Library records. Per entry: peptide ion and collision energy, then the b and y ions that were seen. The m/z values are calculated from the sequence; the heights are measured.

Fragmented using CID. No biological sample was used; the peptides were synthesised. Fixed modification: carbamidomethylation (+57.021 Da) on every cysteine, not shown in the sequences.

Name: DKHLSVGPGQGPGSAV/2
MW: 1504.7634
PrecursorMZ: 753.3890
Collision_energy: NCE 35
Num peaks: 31
244.1292 2 b2+
276.1554 1 y3+
333.1768 1 y4+
381.1881 2 b3+
430.2296 13 y5+
446.2378 1 b9++
487.2511 19 y6+
494.2722 19 b4+
510.2671 1 b10++
581.3042 13 b5+
587.3042 1 b12++
615.8149 6 b13++
659.3309 21 b14++
672.3311 4 y8+
680.3726 65 b6+
694.8495 51 b15++
695.8755 23 y15++
737.3940 14 b7+
769.3839 18 y9+
826.4053 100 y10+
834.4468 1 b8+
891.4683 3 b9+
925.4738 18 y11+
1012.5058 29 y12+
1019.5269 24 b10+
1076.5483 15 b11+
1125.5898 5 y13+
1173.6011 1 b12+
1230.6226 1 b13+
1262.6488 11 y14+
1317.6545 1 b14+

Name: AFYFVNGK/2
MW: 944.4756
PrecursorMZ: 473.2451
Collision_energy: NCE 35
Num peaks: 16
147.1128 1 y1+
204.1343 1 y2+
209.1264 1 y4++
219.1128 27 b2+
318.1772 4 y3+
364.1923 11 y6++
382.1761 13 b3+
417.2456 13 y4+
437.7265 7 y7++
529.2446 4 b4+
564.3140 42 y5+
628.3130 3 b5+
727.3774 100 y6+
742.3559 2 b6+
799.3774 1 b7+
874.4457 1 y7+

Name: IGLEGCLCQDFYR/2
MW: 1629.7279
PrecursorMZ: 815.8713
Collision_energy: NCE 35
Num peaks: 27
284.1969 5 b3+
338.1823 15 y2+
413.2395 14 b4+
470.2609 2 b5+
485.2507 32 y3+
501.2291 1 y7++
581.2444 2 y8++
600.2776 37 y4+
609.7552 5 y9++
630.2916 11 b6+
674.2764 14 y10++
728.3362 39 y5+
730.8185 30 y11++
743.3756 15 b7+
759.3292 19 y12++
888.3669 89 y6+
903.4063 9 b8+
1001.4509 56 y7+
1031.4648 10 b9+
1146.4918 21 b10+
1161.4816 28 y8+
1218.5031 100 y9+
1293.5602 8 b11+
1347.5457 17 y10+
1456.6235 9 b12+
1460.6296 1 y11+
1517.6511 2 y12+

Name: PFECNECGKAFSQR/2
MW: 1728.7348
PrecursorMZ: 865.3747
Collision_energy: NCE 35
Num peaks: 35
245.1284 2 b2+
303.1775 4 y2+
374.1711 14 b3+
390.2096 31 y3+
397.2194 1 y7++
477.2347 2 y8++
534.2017 10 b4+
537.2780 50 y4+
541.7560 2 y9++
597.2393 1 b10++
598.7775 4 y10++
608.3151 100 y5+
648.2446 7 b5+
670.7736 11 b11++
678.7928 45 y11++
714.2896 2 b12++
736.4100 16 y6+
743.3141 69 y12++
777.2872 23 b6+
778.3188 6 b13++
793.4315 49 y7+
816.8483 53 y13++
937.3179 10 b7+
953.4622 81 y8+
994.3394 4 b8+
1082.5048 31 y9+
1122.4343 34 b9+
1193.4714 18 b10+
1196.5477 35 y10+
1340.5398 28 b11+
1356.5784 31 y11+
1427.5719 5 b12+
1485.6210 13 y12+
1555.6304 9 b13+
1632.6893 2 y13+

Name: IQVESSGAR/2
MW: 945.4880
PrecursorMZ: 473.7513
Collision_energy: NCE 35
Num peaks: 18
175.1190 1 y1+
195.6084 1 y4++
239.1244 1 y5++
242.1499 43 b2+
246.1561 1 y2+
303.1775 3 y3+
341.2183 12 b3+
353.1799 1 y7++
390.2096 4 y4+
417.2092 8 y8++
477.2416 1 y5+
557.2930 1 b5+
606.2842 29 y6+
644.3250 1 b6+
701.3464 1 b7+
705.3526 100 y7+
772.3835 1 b8+
833.4112 2 y8+

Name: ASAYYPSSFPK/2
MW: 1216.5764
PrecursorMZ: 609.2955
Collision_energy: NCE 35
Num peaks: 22
230.1135 3 b3+
244.1656 5 y2+
331.6790 1 y6++
391.2340 3 y3+
393.1768 14 b4+
413.2107 2 y7++
478.2660 2 y4+
494.7424 3 y8++
530.2609 31 y9++
556.2402 39 b5+
565.2980 3 y5+
573.7769 5 y10++
653.2930 1 b6+
662.3508 100 y6+
740.3250 1 b7+
825.4141 76 y7+
827.3570 4 b8+
974.4254 9 b9+
988.4775 27 y8+
1059.5145 10 y9+
1071.4781 1 b10+
1146.5466 1 y10+

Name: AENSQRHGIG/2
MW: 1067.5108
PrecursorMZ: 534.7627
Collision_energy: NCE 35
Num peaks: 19
189.1234 2 y2+
201.0870 3 b2+
315.1299 1 b3+
334.1854 4 y6++
377.7014 9 y7++
383.2037 13 y4+
402.1619 4 b4+
412.1939 9 b7++
434.7228 45 y8++
440.7047 70 b8++
497.2467 100 b9++
499.2441 13 y9++
539.3049 1 y5+
667.3634 7 y6+
686.3217 9 b6+
754.3954 8 y7+
823.3806 14 b7+
868.4384 7 y8+
880.4020 11 b8+

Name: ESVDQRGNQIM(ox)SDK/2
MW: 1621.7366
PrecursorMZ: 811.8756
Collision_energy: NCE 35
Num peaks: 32
262.1397 2 y2+
316.1503 1 b3+
349.1718 9 y3+
386.6828 1 b7++
426.2000 1 y7++
431.1772 2 b4+
496.2072 7 y4+
507.7336 1 b9++
532.7613 1 y9++
559.2358 1 b5+
564.2756 2 b10++
596.7906 100 y10++
609.2913 5 y5+
637.7933 1 b11++
654.3041 6 y11++
681.3093 1 b12++
703.8383 3 y12++
715.3369 15 b6+
737.3498 4 y6+
738.8228 6 b13++
747.3543 22 y13++
851.3928 1 y7+
886.4013 6 b8+
908.4142 6 y8+
1014.4599 9 b9+
1064.5153 3 y9+
1127.5439 20 b10+
1192.5739 6 y10+
1274.5793 9 b11+
1307.6008 1 y11+
1361.6115 1 b12+
1476.6383 9 b13+

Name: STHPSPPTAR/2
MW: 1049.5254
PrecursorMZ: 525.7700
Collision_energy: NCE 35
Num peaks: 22
175.1190 1 y1+
189.0870 1 b2+
246.1561 1 y2+
271.1583 1 y5++
304.1454 1 b6++
326.1459 22 b3+
347.2037 1 y3+
363.2007 6 y7++
431.7301 42 y8++
438.7141 1 b9++
444.2565 1 y4+
482.2540 1 y9++
510.2307 4 b5+
541.3093 7 y5+
607.2834 1 b6+
628.3413 6 y6+
704.3362 1 b7+
725.3940 100 y7+
805.3839 1 b8+
862.4530 1 y8+
876.4210 1 b9+
963.5007 1 y9+

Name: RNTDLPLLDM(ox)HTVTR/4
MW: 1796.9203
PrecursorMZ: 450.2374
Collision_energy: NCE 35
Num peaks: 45
136.0793 1 b2++
175.1190 1 y1+
188.1212 1 y3++
205.1187 1 y5+++
244.1166 1 b4++
254.1305 1 y6+++
271.1513 1 b2+
276.1666 1 y2+
292.4728 1 y7+++
300.6586 6 b5++
307.1745 1 y5++
330.1675 2 y8+++
349.1850 8 b6++
367.8622 1 y9+++
372.1990 1 b3+
375.2350 1 y3+
380.6922 3 y6++
400.2131 100 y10+++
405.7271 6 b7++
438.2056 13 y7++
441.5556 5 b11+++
462.2691 3 b8++
475.2381 1 b12+++
476.2502 1 y12+++
476.2827 1 y4+
487.2259 19 b4+
494.7477 10 y8++
508.2609 1 b13+++
509.9327 1 y13+++
519.7825 1 b9++
551.2897 16 y9++
593.3002 1 b10++
600.3100 99 b5+
613.3416 1 y5+
656.3581 1 y11++
661.8297 1 b11++
697.3628 1 b6+
712.3536 1 b12++
713.8716 1 y12++
760.3770 1 y6+
810.4468 1 b7+
812.4116 1 b14++
821.4169 1 y14++
923.5309 1 b8+
988.4880 1 y8+

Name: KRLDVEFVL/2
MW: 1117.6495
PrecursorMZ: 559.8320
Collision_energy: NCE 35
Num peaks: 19
231.1703 9 y2+
257.1608 1 b4++
285.2033 2 b2+
306.6950 1 b5++
371.2163 3 b6++
378.2387 3 y3+
398.2874 2 b3+
444.7505 27 b7++
494.2847 100 b8++
507.2813 1 y4+
513.3143 9 b4+
606.3497 2 y5+
612.3828 9 b5+
721.3767 1 y6+
741.4254 18 b6+
834.4608 1 y7+
888.4938 25 b7+
987.5622 3 b8+
990.5618 1 y8+

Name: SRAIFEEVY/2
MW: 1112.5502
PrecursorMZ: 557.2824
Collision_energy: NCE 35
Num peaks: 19
182.0812 24 y1+
244.1404 1 b2+
281.1496 8 y2+
288.1686 1 b5++
315.1775 1 b3+
352.6899 1 b6++
410.1922 6 y3+
417.2112 10 b7++
428.2616 10 b4+
466.7455 100 b8++
513.7664 1 y8++
539.2347 7 y4+
575.3300 7 b5+
686.3032 6 y5+
704.3726 9 b6+
799.3873 1 y6+
833.4152 28 b7+
870.4244 1 y7+
932.4836 84 b8+

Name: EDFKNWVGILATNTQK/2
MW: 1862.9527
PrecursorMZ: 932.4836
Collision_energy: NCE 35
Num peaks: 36
275.1714 1 y2+
376.2191 3 y3+
392.1452 2 b3+
473.2718 2 y9++
490.2620 5 y4+
520.2402 2 b4+
545.2719 1 b9++
591.3097 13 y5+
601.8138 1 b10++
634.2831 7 b5+
637.3324 1 b11++
662.3468 26 y6+
736.9146 13 y13++
775.4308 48 y7+
795.4016 2 b14++
810.4489 100 y14++
820.3624 9 b6+
859.4308 3 b15++
867.9623 6 y15++
888.5149 14 y8+
919.4308 15 b7+
945.5364 72 y9+
976.4523 2 b8+
1044.6047 43 y10+
1089.5364 14 b9+
1202.6205 10 b10+
1230.6841 20 y11+
1273.6576 6 b11+
1344.7271 25 y12+
1374.7052 4 b12+
1472.8220 1 y13+
1488.7482 1 b13+
1589.7958 1 b14+
1619.8904 1 y14+
1717.8544 1 b15+
1734.9174 1 y15+

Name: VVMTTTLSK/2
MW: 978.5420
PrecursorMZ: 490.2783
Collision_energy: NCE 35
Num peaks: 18
147.1128 1 y1+
199.1441 28 b2+
234.1448 1 y2+
275.1658 1 y5++
330.1846 4 b3+
347.2289 1 y3+
391.2098 9 y7++
431.2323 3 b4+
440.7440 1 y8++
448.2766 3 y4+
532.2800 1 b5+
549.3243 5 y5+
633.3276 1 b6+
650.3719 18 y6+
746.4117 1 b7+
781.4124 100 y7+
833.4437 1 b8+
880.4808 3 y8+